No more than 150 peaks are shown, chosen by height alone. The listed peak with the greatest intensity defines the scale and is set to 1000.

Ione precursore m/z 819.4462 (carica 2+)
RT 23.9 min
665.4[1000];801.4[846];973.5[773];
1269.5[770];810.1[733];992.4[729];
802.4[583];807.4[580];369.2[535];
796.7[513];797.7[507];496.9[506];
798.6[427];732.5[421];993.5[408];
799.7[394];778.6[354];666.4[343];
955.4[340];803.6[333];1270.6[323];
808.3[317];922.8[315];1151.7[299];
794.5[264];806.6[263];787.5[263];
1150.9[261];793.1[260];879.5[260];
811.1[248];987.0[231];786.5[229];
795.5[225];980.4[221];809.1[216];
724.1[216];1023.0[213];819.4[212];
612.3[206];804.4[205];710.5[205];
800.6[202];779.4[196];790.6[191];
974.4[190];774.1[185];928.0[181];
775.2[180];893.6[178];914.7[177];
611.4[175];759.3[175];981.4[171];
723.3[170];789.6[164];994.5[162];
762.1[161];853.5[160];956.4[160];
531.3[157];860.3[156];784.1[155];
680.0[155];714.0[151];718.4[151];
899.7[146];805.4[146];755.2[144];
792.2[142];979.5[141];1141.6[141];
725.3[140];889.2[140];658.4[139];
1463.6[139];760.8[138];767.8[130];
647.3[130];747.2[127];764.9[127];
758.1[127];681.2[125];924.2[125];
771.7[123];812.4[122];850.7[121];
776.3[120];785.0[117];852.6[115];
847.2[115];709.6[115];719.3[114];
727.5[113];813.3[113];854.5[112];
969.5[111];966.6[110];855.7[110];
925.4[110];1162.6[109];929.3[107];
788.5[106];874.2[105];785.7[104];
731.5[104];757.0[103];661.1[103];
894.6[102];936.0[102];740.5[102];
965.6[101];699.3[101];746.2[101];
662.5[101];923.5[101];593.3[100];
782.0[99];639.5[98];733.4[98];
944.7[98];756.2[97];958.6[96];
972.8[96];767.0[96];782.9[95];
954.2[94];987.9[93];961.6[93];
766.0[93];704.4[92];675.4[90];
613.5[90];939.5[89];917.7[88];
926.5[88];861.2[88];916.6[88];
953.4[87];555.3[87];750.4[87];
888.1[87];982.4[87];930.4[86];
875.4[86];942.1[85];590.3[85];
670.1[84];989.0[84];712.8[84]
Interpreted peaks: 369.2 y3, 665.4 y6, 778.6 y7, 893.6 y8, 980.4 y9, 658.4 b7, 973.5 b10, 1141.6 b12, 1269.5 b13, 1463.6 b15, 647.3 y6-18, 810.1 p-18(2+), 666.4 y6 iso1, 779.4 y7 iso1, 894.6 y8 iso1, 974.4 b10 iso1, 981.4 y9 iso1, 1270.6 b13 iso1
Plausible peptides:
  VVLTSSASDIPAQPPR	0.90
Calculated mass: 1636.8784 Da | Matched intensity: 22% | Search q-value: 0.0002 | Organism: Equus caballus | Precursor neutral mass: 1636.878 Da | Order taken from the database: V1-A7, P11-A12

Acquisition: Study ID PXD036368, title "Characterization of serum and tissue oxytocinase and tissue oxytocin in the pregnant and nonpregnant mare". Species: Equus caballus. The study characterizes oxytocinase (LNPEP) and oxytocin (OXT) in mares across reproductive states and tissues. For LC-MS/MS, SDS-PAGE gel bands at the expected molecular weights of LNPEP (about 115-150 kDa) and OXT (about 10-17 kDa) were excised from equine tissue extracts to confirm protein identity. Digestion protease: trypsin. Source instrument: Orbitrap Fusion. Fragment tolerance: 0.5 m/z.